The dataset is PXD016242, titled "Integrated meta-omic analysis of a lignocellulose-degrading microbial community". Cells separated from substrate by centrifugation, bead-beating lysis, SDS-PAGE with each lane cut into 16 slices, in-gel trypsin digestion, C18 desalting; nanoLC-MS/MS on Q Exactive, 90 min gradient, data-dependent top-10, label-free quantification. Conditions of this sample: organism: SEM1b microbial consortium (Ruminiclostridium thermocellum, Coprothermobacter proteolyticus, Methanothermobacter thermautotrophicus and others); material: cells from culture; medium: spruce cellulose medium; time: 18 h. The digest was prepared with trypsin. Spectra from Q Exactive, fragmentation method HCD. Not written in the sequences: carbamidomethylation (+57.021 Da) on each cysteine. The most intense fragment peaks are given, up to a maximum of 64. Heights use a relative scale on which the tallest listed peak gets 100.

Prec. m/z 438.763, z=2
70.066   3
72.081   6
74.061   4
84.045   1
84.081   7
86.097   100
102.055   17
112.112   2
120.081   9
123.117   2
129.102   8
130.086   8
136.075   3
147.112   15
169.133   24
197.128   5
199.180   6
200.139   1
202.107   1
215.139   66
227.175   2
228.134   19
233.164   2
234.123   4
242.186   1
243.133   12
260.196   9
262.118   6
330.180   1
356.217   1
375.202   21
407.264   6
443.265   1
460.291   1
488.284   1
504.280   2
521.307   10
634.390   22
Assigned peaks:
147.112,y1
260.196,y2
407.264,y3
521.307,y4
634.390,y5
243.133,b2
356.217,b3
129.102,y1-H2O
130.086,y1-NH3
242.186,y2-H2O
504.280,y4-NH3
102.055,a1
215.139,a2
199.180,int. IL-CO
200.139,int. LN-CO
227.175,int. IL
228.134,int. LN
234.123,int. NF-CO
262.118,int. NF
375.202,int. LNF
488.284,int. ILNF
84.045,immonium E-H2O
84.081,immonium K-NH3
86.097,immonium L/I
120.081,immonium F
First choice: EILNFLK, probability 0.99
Modifications: none
Chemical formula: C42H69N9O11
Calculated monoisotopic mass: 875.5117 Da
Bonds covered: 5 of 6
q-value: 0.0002
Organism: Tepidanaerobacter acetatoxydans
Order taken from the database: E1-I2